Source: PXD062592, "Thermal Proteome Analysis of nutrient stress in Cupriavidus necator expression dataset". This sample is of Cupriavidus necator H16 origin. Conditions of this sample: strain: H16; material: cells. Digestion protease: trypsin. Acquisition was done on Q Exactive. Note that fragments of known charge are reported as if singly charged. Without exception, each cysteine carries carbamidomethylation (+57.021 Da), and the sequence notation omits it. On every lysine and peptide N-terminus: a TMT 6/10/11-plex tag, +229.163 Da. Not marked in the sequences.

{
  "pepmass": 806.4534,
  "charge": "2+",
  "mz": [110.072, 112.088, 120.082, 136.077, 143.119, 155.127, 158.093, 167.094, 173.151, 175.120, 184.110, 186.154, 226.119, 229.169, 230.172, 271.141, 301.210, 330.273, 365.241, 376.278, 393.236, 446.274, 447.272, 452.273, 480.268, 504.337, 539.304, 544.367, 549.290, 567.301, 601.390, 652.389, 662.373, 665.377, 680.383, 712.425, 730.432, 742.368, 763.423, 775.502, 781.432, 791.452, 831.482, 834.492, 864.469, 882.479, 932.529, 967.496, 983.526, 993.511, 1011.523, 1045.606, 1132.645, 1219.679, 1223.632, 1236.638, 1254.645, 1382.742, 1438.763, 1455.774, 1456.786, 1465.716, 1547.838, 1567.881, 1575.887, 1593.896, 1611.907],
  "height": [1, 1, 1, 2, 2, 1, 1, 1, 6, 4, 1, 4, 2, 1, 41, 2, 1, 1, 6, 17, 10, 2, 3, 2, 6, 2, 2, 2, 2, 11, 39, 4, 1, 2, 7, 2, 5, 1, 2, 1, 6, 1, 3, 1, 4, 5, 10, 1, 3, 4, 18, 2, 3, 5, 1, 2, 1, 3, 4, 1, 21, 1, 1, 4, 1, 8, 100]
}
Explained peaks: 376.278: y1 | 504.337: y2 | 601.390: y3 | 730.432: y4 | 831.482: y5 | 932.529: y6 | 1045.606: y7 | 1132.645: y8 | 1219.679: y9 | 393.236: b1 | 480.268: b2 | 567.301: b3 | 680.383: b4 | 781.432: b5 | 882.479: b6 | 1011.523: b7 | 1236.638: b9 | 712.425: y4-H2O | 549.290: b3-H2O | 662.373: b4-H2O | 763.423: b5-H2O | 864.469: b6-H2O | 993.511: b7-H2O | 365.241: a1 | 452.273: a2 | 539.304: a3 | 652.389: a4 | 983.526: a7 | 1611.907: precursor | 226.119: internal-PQ | 136.077: Imm-Y | 230.172: tag ion
Hits: {"YSSITTEPQK": "99%"}
Mods: only the fixed ones | Molecular formula: C66[13C]8H120N14[15N]2O23 | Calculated mass: 1610.8921 Da | Precursor error: +0.1 ppm | Explained intensity: 78% | Species: Cupriavidus necator | Observed mass: 1610.892 Da | Residues whose order the peaks leave open: none